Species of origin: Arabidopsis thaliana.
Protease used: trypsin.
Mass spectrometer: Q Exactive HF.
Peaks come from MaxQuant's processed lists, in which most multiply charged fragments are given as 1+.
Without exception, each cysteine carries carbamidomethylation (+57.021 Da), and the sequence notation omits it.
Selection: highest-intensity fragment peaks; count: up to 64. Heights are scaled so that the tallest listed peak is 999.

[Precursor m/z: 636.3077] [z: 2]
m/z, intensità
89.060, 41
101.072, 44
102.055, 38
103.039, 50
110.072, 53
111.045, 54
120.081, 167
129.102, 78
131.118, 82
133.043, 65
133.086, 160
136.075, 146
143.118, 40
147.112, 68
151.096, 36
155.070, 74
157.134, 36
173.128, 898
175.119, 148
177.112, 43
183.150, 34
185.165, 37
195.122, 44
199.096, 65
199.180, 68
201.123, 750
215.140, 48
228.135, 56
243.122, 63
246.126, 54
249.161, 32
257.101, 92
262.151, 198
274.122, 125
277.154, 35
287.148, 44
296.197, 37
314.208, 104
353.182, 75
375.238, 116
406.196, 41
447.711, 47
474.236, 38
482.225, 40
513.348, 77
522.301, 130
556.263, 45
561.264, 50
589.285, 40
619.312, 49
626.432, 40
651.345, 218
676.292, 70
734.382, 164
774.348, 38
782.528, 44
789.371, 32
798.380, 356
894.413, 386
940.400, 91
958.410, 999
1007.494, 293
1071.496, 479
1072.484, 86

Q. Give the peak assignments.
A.
y1 175.119
y2 262.151
y3 375.238
y4 522.301
y5 651.345
y6 798.380
y7 958.410
y8 1071.496
b2 201.123
b3 314.208
b4 474.236
y6-CH4SO 734.382
y7-CH4SO 894.413
y7-H2O 940.400
y8-CH4SO 1007.494
b3-H2O 296.197
a2 173.128
int LC-CO 246.126
int LC 274.122
E immonium 102.055
F immonium 120.081
C(cam) immonium 133.043

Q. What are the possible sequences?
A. SLLCM[Oxidation]EFLSR
Conf.: secure

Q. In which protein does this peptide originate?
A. Transducin/WD40 repeat-like superfamily protein (TWD40-2, F4KIH8), residues 166 to 175; the same sequence is also encoded elsewhere (other genes: 5).

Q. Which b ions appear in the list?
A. b2, b3 and b4.